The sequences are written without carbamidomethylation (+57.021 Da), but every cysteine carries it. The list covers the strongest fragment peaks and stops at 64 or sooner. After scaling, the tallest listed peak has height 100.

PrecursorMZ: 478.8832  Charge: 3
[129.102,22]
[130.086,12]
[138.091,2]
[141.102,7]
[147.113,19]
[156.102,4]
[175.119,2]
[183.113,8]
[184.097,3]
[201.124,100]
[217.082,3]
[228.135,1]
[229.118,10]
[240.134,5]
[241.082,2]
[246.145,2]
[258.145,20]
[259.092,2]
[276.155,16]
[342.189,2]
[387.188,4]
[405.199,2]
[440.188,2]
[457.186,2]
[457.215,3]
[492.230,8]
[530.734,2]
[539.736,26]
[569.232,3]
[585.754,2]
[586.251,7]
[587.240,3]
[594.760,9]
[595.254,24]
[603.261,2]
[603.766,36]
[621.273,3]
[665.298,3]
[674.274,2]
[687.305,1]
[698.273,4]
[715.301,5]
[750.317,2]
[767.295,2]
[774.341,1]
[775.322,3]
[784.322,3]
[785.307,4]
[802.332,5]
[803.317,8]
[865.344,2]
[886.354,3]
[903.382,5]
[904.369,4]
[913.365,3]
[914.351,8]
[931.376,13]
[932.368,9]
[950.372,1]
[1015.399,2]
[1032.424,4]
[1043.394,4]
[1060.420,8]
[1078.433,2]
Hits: {"DLQGRDEQ[Deamidated]SEEK": "99%"}
Modifications: deamidation on Q8 | Chemical formula: C56H91N17O27 | Calculated monoisotopic mass: 1433.6270 Da | Precursor error: +0.5 ppm | Bonds covered: 9 of 11 | Protein match: Myosin-9 (MYH9, P35579) | Precursor neutral mass: 1433.628 Da | Residues whose order the peaks leave open: D1-L2, G4-R5
Interpreted peaks: 201.124 = a2, 603.766 = y10^2, 539.736 = y9^2, 595.254 = y10-NH3^2, 129.102 = y1-H2O, 258.145 = y2-H2O, 147.113 = y1, 276.155 = y2, 130.086 = y1-NH3, 229.118 = b2, 594.760 = y10-H2O^2, 492.230 = y4, 387.188 = y3-H2O, 217.082 = internal-Q[Deamidated]S, 457.215 = internal-QGRD, 621.273 = y5, 405.199 = y3, 865.344 = y7, 530.734 = y9-H2O^2, 603.261 = y5-H2O, 241.082 = internal-EQ[Deamidated]-H2O, 750.317 = y6, 342.189 = internal-QGR, 259.092 = internal-EQ[Deamidated]

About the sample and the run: Organism(s): Homo sapiens. Recorded for this sample: clinical group: histologically normal; time: adult; material: platelets; extract: SDS-PAGE gel protein fractionation; method: gel fractionation, LTQ Orbitrap Elite; fraction: 02. Protease used: trypsin. Fragment ions were generated by HCD.